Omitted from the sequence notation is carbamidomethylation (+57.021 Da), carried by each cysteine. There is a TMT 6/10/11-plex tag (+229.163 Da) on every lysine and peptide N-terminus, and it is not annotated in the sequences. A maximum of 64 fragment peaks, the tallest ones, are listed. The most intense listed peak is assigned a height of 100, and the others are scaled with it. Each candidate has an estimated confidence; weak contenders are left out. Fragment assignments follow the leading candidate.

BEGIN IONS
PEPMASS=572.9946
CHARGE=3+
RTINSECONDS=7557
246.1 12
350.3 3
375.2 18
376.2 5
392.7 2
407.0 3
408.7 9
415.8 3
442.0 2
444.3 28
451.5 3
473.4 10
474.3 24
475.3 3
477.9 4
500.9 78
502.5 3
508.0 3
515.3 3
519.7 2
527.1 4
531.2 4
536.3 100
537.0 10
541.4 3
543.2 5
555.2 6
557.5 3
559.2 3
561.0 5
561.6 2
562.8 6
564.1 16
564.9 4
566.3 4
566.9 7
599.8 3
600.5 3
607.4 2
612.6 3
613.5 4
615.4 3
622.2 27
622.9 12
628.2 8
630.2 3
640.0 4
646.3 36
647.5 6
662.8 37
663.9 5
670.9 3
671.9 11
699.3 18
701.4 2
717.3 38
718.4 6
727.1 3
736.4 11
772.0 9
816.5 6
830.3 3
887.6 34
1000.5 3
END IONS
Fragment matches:
y2 +AR	246.1
y3 +E	375.2
y4 +V	474.3
y6 +AT	646.3
y7 +A	717.3
y8^2 +I	415.8
b5	701.4
b6 +D	816.5
b6^2	408.7
b7 +A	887.6
b7^2	444.3
b8 +I	1000.5
b8^2	500.9
b9^2 +A	536.3
b11^2 +AT	622.2
b12^2 +V	671.9
b13^2 +E	736.4
b14^2 +A	772.0
b12-H2O^2	662.8
y3 iso1	376.2
y4 iso1	475.3
y7 iso1	718.4
Proposed peptide: ISLSADAIAATVEAR [0.99]
Modifications: only the fixed ones
Chemical formula: C71[13C]4H130N19[15N]O25
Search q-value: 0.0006
Source protein: Choice-of-anchor D domain (PAPYR_5643, A0ABQ8UIP6)
Protein's organism: Paratrimastix pyriformis
Stretches of unproven order: I1-A5, A10-T11

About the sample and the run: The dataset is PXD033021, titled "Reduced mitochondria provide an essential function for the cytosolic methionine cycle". The sample under study is from Paratrimastix pyriformis. Experimental condition: material: cells; tmt channels: differential centrifugation subcellular fractions (LOPIT). The protein sample was treated with trypsin for digestion. How were the spectra acquired? On Orbitrap Fusion, using CID. The fragment scans are low resolution (about ±0.5 m/z).